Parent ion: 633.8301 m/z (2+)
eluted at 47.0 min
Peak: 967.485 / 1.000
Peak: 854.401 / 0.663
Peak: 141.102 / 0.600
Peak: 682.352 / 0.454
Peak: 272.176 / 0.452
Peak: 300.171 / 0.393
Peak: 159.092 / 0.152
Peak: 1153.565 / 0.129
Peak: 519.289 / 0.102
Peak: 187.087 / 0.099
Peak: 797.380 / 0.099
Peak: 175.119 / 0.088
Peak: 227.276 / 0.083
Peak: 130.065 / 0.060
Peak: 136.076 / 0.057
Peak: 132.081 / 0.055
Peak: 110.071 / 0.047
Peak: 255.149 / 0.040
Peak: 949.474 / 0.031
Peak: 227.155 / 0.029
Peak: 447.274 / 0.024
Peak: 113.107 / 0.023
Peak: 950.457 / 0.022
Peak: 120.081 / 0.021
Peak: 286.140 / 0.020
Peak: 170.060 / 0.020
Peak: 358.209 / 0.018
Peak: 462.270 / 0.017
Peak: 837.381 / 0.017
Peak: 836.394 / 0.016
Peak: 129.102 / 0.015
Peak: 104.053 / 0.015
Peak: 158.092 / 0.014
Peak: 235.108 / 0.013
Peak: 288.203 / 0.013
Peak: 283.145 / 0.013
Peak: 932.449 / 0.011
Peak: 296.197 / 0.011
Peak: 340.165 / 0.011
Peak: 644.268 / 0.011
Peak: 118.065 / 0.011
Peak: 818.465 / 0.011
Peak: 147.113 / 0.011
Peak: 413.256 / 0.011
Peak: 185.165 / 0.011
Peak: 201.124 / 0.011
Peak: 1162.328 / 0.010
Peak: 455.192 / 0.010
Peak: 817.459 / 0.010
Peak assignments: y1 = 175.119, y2 = 288.203, y4 = 462.270, y5 = 519.289, y6 = 682.352, y7 = 797.380, y8 = 854.401, y9 = 967.485, y10 = 1153.565, b2 = 300.171, b3 = 413.256, y1-NH3 = 158.092, y3-NH3 = 358.209, y8-H2O = 836.394, y8-NH3 = 837.381, y9-H2O = 949.474, y9-NH3 = 950.457, a2 = 272.176, int(SL) = 201.124, int(LGD) = 286.140, Imm-Y = 136.076, Imm-W = 159.092
Candidates: {"IWLGDYGSSLR": "secure, 99%"}
Elemental formula: C58H87N15O17
Monoisotopic mass: 1265.6404 Da
Error: +4.1 ppm
Intensity explained: 75%
Backbone bonds with an ion: 9 of 10
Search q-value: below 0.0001
Precursor neutral mass: 1265.646 Da
Residues whose order the peaks leave open: none

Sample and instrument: Proteolysis: trypsin. The method of fragmentation was HCD.